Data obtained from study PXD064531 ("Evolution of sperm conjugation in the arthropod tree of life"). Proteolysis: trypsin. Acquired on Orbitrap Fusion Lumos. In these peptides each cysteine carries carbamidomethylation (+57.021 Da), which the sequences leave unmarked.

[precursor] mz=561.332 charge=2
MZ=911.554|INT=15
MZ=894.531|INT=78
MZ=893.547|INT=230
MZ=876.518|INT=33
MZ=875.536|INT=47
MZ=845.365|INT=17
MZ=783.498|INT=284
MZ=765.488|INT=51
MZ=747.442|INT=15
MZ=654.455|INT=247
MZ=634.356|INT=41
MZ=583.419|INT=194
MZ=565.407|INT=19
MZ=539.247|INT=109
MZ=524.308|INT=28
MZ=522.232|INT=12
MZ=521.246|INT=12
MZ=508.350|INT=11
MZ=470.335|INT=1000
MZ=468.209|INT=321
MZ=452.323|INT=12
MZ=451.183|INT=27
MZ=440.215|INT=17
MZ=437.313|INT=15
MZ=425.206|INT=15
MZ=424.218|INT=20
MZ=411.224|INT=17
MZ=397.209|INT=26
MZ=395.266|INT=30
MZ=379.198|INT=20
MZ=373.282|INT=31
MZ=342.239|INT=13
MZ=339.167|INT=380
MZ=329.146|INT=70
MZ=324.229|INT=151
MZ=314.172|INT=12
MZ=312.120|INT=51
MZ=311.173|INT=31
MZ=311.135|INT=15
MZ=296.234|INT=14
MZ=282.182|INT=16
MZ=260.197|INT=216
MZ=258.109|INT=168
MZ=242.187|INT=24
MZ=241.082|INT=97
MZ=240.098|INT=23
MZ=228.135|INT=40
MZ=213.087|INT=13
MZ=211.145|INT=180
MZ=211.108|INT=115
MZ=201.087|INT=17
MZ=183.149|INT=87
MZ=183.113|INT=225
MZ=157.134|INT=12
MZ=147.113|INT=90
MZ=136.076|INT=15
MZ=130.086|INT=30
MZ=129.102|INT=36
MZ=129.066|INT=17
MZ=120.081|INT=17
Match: [Gln->pyro-Glu]-QVQEAIPIIK, probability 0.99
Molecular formula: C52H88N12O15
Bonds covered: 8 of 9
Neutral mass: 1120.649 Da
Residues whose order the peaks leave open: Q1-V2
Peaks accounted for: {"147.113": "y1", "260.197": "y2", "373.282": "y3", "470.335": "y4", "583.419": "y5", "654.455": "y6", "783.498": "y7", "911.554": "y8", "211.108": "b2", "339.167": "b3", "468.209": "b4", "539.247": "b5", "129.102": "y1-H2O", "130.086": "y1-NH3", "242.187": "y2-H2O", "452.323": "y4-H2O", "765.488": "y7-H2O", "893.547": "y8-H2O", "894.531": "y8-NH3", "451.183": "b4-NH3", "183.113": "a2", "311.173": "a3", "440.215": "a4", "183.149": "int IP-CO", "201.087": "int EA", "211.145": "int IP", "228.135": "int VQ", "240.098": "int QE-H2O", "258.109": "int QE", "282.182": "int AIP", "311.135": "int QEA-H2O", "314.172": "int EAI", "324.229": "int IPI", "329.146": "int QEA", "395.266": "int AIPI", "411.224": "int EAIP", "437.313": "int IPII"}